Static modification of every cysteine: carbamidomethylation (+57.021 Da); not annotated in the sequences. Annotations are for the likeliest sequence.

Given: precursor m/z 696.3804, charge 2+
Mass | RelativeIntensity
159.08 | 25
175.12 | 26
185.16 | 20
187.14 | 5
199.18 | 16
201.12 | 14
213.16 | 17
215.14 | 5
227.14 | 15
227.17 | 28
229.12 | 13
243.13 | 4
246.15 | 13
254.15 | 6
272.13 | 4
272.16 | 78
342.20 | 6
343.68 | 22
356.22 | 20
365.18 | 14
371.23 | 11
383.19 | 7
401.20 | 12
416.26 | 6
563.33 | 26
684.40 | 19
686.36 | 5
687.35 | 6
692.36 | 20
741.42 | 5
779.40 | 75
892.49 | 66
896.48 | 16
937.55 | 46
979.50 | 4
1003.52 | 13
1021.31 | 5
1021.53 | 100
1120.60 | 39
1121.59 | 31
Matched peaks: {"b2": 159.08, "y1": 175.12, "internal LV-CO": 185.16, "internal LS": 201.12, "internal LV": 213.16, "internal EL-CO": 215.14, "internal VE": 229.12, "internal EL": 243.13, "y2": 246.15, "b3-H2O": 254.15, "b3": 272.16, "internal LVE": 342.20, "b4": 371.23, "y4": 416.26, "y5": 563.33, "y7": 779.40, "y8": 892.49, "y9-H2O": 1003.52, "y9": 1021.53, "y10": 1120.60}
Putative peptide: SALVELSEFAVAR
Confidence in the match: firm
Mods: none
Monoisotopic mass: 1390.7456 Da
Matched intensity: 65%
Bond coverage: 9 of 12
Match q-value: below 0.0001
Protein match: Octaprenyl diphosphate synthase (ispB, Q9HVL5)

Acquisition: The sample under study is from Pseudomonas aeruginosa PAO1. Cell pellets lysed in HEPES/SDS, benzonase, DTT/iodoacetamide, magnetic bead (SP3-like) clean-up, trypsin digestion; C18 nanoLC 240-min gradient on Q Exactive, DDA top10 and DIA 24 m/z windows. The sample: material: cells; medium: M9 minimal medium; time: 16 h (mid-log phase). enzyme=trypsin. The instrument in this experiment was Q Exactive.